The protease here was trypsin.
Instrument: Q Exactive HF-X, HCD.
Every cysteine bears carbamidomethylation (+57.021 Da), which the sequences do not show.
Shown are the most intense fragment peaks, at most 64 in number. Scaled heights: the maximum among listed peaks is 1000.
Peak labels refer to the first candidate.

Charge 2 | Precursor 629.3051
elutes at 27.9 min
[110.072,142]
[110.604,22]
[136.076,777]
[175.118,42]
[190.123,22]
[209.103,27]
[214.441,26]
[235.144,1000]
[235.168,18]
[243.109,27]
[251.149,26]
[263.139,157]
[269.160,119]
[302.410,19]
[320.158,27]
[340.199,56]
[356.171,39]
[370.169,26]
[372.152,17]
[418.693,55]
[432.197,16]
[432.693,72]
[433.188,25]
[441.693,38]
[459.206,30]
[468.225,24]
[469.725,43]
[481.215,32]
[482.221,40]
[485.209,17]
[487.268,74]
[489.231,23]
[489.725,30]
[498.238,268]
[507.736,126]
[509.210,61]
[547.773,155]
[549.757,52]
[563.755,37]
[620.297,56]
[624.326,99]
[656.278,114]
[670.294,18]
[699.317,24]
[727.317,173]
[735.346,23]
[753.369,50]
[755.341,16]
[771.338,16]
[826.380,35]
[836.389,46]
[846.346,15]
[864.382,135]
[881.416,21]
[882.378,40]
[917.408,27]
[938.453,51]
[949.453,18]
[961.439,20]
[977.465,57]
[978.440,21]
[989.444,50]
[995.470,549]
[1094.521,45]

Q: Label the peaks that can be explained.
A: 110.072 -> imm. H; 136.076 -> imm. Y; 209.103 -> internal-AH; 235.144 -> a2; 243.109 -> internal-GGQ; 251.149 -> y2-H2O; 263.139 -> b2; 269.160 -> y2; 320.158 -> b3; 340.199 -> y3; 356.171 -> internal-HFA; 372.152 -> internal-GGQE; 469.725 -> y8++; 487.268 -> y4; 489.231 -> y9-H2O++; 489.725 -> y9-NH3++; 498.238 -> y9++; 547.773 -> y10++; 563.755 -> b10++; 620.297 -> precursor-H2O++; 624.326 -> y5; 735.346 -> y6-H2O; 753.369 -> y6; 771.338 -> b7; 881.416 -> y7; 938.453 -> y8; 977.465 -> y9-H2O; 978.440 -> y9-NH3; 989.444 -> b9; 995.470 -> y9; 1094.521 -> y10

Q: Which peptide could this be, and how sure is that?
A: YVGGQEHFAHL - very strong

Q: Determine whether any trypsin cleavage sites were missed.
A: Zero.

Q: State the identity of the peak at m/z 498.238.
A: That peak, m/z 498.238, is y9++: the last 9 residues (GGQEHFAHL), charge 2+.

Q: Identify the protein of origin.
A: Alpha-1-acid glycoprotein 1 (ORM1, P02763), residues 109 to 119.